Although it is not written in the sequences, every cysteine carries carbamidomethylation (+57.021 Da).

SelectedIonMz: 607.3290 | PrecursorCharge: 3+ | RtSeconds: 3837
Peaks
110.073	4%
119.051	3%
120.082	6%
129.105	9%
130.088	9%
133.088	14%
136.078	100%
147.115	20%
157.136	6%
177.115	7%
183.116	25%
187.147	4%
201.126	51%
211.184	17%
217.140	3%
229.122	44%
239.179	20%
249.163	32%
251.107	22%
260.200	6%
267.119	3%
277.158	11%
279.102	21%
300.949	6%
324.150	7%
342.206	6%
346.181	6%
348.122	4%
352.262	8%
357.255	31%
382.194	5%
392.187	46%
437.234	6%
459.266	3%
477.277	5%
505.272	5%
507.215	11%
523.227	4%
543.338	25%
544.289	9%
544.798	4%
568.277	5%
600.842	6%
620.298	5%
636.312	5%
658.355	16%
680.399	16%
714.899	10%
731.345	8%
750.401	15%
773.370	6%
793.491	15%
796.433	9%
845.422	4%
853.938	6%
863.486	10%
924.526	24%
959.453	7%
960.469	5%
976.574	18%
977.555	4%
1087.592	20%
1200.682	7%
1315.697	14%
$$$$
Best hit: LDYLDLYMIHWPIK
Match probability: 0.99
Not ruled out: none found
Precursor mass error: +15.0 ppm | Share of listed intensity explained: 74% | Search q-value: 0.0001 | Source protein: Aldo/keto reductase (ytbE, A0A1D2LK16) | Protein positions: 99-112 | Measured neutral mass: 1818.965 Da | Residues whose order the peaks leave open: none
Explained peaks:
- imm H, 110.073
- y1-H2O, 129.105
- y1-NH3, 130.088
- imm Y, 136.078
- y1, 147.115
- a2, 201.126
- b2, 229.122
- internal-YL-CO, 249.163
- internal-DY-CO, 251.107
- y2, 260.200
- internal-YL, 277.158
- internal-DY, 279.102
- internal-HW, 324.150
- internal-LDL, 342.206
- y3, 357.255
- internal-MIH, 382.194
- b3, 392.187
- internal-IHW, 437.234
- a4, 477.277
- b4, 505.272
- internal-DYLD, 507.215
- internal-DLYM, 523.227
- y4, 543.338
- internal-MIHW, 568.277
- y9^2+, 600.842
- b5, 620.298
- y10^2+, 658.355
- y5, 680.399
- y11^2+, 714.899
- y6, 793.491
- y12^2+, 796.433
- y13-NH3^2+, 845.422
- y13^2+, 853.938
- y7, 924.526
- y8, 1087.592
- y9, 1200.682
- y10, 1315.697

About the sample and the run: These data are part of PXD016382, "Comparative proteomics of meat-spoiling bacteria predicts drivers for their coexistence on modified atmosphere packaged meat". Digest: trypsin. Which instrument and fragmentation? Q Exactive HF-X and HCD.